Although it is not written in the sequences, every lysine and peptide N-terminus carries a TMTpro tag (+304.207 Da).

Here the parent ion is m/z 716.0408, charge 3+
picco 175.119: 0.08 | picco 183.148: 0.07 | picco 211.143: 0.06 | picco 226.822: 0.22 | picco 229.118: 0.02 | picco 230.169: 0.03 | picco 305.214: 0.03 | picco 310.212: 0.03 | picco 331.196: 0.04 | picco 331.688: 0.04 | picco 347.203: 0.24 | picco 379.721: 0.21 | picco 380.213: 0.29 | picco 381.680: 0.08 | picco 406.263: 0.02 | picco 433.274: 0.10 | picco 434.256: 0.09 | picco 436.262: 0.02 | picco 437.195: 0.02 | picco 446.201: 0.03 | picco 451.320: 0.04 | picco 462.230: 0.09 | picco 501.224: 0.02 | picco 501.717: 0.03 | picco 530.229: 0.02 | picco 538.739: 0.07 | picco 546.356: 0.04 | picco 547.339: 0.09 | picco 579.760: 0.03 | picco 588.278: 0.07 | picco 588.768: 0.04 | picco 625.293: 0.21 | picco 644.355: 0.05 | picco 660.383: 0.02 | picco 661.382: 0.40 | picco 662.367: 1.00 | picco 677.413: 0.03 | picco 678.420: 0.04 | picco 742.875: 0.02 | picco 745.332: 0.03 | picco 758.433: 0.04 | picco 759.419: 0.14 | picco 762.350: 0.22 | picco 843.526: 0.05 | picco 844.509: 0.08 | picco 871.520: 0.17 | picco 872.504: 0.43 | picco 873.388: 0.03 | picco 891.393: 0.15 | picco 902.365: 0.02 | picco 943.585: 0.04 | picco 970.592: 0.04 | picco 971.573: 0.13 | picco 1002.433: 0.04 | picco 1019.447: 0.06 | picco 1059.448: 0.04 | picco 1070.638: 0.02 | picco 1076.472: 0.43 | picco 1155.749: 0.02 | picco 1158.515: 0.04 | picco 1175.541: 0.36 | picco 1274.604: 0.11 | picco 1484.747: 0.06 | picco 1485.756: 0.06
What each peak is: y1 = 175.119 | y3 = 347.203 | y4 = 462.230 | y5 = 625.293 | y6 = 762.350 | y6++ = 381.680 | y7 = 891.393 | y7++ = 446.201 | y8 = 1019.447 | y9 = 1076.472 | y9++ = 538.739 | y10 = 1175.541 | y10++ = 588.278 | y11 = 1274.604 | y13 = 1484.747 | y13++ = 742.875 | b1 = 434.256 | b2 = 547.339 | b3 = 662.367 | b4 = 759.419 | b5 = 872.504 | b6 = 971.573 | b7 = 1070.638 | y6-NH3 = 745.332 | y7-H2O = 873.388 | y7-H2O++ = 437.195 | y8-NH3 = 1002.433 | y8-H2O++ = 501.224 | y8-NH3++ = 501.717 | y9-NH3 = 1059.448 | y9-NH3++ = 530.229 | y10-NH3 = 1158.515 | y10-NH3++ = 579.760 | b3-H2O = 644.355 | a1 = 406.263 | a5 = 844.509 | PL-CO internal = 183.148 | PL internal = 211.143 | LD internal = 229.118 | PLV internal = 310.212 | whole tag = 305.214 | y13 isotope = 1485.756
Matches:
1. Q(deam)LDPLVVGQEHYDTAR: 98%
Chemical formula: C88[13C]7H149N23[15N]2O31 | Theoretical neutral mass: 2145.1027 Da | Mass error: -1.0 ppm | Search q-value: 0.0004 | Precursor neutral mass: 2145.101 Da

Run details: Enzymatic digestion was performed using trypsin. Instrument: Orbitrap Fusion Lumos.